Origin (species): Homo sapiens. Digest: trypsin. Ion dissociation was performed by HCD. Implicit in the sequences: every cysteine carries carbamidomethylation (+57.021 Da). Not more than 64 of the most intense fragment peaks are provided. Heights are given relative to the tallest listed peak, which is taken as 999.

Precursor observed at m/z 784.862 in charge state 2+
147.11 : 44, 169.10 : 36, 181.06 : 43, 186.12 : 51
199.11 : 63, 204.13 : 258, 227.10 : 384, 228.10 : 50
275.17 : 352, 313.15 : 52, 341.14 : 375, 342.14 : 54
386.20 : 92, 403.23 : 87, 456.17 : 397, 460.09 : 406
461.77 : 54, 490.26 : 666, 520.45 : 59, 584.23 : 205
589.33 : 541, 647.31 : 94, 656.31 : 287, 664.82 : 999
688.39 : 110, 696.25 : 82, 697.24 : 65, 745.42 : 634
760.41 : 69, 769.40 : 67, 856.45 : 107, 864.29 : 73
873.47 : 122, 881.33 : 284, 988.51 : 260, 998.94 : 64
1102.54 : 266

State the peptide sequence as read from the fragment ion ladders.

Since the precursor at m/z 784.862 has charge 2+, its neutral mass is 1567.709 Da.

y ions: C-terminus first, starting mass water plus a proton (19.018):
y1 147.11: +128.09 = K
y2 204.13: +57.02 = G
y3 275.17: +71.04 = A
y4 403.23: +128.06 = Q
y5 490.26: +87.03 = S
y6 589.33: +99.07 = V
y7 688.39: +99.06 = V
y8 745.42: +57.03 = G
y9 873.47: +128.05 = Q
y10 988.51: +115.04 = D
y11 1102.54: +114.03 = N
Gap between the last y ion and the whole peptide (MH+): 466.18 = a gap that this step does not resolve

b series read N-terminus first; origin at a proton (1.007):
b? 696.25: +695.24 = a gap that this step does not resolve
b? 881.33: +185.08 = a gap that could be A + N, or G + Q

These singly charged ions give only part of the sequence: [466.18 Da]NDQGVVSQAGK.

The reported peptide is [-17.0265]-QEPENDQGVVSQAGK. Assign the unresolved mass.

466.18: [-17.0265]-QEPE, 466.170 by calculation
The peptide's calculated mass is 1567.711 Da.

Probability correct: 99%
Annotation: 147.11 [y1], 204.13 [y2], 275.17 [y3], 403.23 [y4], 490.26 [y5], 589.33 [y6], 688.39 [y7], 745.42 [y8], 873.47 [y9], 988.51 [y10], 1102.54 [y11], 664.82 [y13^2], 696.25 [b6], 881.33 [b8], 186.12 [y2-18], 386.20 [y4-17], 856.45 [y9-17], 656.31 [y13-17^2], 864.29 [b8-17], 199.11 [internal EP-28], 227.10 [internal EP], 341.14 [internal PEN], 456.17 [internal PEND], 584.23 [internal PENDQ]